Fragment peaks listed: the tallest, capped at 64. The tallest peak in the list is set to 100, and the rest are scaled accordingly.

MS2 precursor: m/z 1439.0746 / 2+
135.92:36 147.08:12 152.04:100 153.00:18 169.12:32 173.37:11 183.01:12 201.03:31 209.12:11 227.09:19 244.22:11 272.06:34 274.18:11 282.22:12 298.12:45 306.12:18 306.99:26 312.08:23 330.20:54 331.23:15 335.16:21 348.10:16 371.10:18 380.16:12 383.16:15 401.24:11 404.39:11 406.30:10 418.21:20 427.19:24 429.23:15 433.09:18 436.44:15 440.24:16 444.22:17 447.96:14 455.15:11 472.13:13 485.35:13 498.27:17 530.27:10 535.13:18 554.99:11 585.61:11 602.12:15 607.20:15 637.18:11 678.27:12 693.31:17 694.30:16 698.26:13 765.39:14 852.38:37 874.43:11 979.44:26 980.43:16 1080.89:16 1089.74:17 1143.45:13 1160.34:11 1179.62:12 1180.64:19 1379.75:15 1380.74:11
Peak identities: none made
Putative peptide: unknown

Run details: The analysed material came from Mus musculus. Data acquired on Orbitrap Fusion Lumos. MS2 resolution: low (0.5 m/z tolerance).